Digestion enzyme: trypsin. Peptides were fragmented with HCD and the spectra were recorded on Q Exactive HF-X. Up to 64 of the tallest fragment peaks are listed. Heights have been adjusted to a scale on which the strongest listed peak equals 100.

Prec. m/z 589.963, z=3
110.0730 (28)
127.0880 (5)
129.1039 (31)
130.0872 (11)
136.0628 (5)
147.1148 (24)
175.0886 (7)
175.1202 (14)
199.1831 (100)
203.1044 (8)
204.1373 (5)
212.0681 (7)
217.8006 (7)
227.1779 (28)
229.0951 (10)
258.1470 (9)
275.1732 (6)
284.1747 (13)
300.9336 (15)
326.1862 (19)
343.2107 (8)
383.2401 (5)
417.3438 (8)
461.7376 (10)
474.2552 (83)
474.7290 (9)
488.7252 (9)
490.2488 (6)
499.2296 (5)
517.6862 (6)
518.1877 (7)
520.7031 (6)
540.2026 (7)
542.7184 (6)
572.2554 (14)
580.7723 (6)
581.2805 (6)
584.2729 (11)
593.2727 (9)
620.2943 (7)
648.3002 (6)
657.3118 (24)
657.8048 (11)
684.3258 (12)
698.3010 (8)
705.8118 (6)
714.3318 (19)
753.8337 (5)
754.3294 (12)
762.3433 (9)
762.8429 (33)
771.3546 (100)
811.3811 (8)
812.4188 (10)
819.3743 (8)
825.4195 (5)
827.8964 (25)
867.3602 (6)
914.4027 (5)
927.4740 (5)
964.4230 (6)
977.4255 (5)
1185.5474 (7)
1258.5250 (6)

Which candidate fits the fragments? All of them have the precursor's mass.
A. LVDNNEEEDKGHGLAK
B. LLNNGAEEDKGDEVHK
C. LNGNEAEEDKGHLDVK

LLNNGAEEDKGDEVHK, listed as B.

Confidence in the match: 99%
Matched peaks:
147.1148 → y1
284.1747 → y2
383.2401 → y3
684.3258 → y6
812.4188 → y7
927.4740 → y8
1185.5474 → y10
593.2727 → y10²⁺
657.3118 → y12²⁺
714.3318 → y13²⁺
771.3546 → y14²⁺
827.8964 → y15²⁺
227.1779 → b2
811.3811 → b15²⁺
129.1039 → y1-H2O
130.0872 → y1-NH3
648.3002 → y12-H2O²⁺
705.8118 → y13-NH3²⁺
762.3433 → y14-H2O²⁺
762.8429 → y14-NH3²⁺
819.3743 → y15-NH3²⁺
620.2943 → b12-NH3²⁺
199.1831 → a2
584.2729 → parent-NH3³⁺
229.0951 → NN internal
110.0730 → imm. H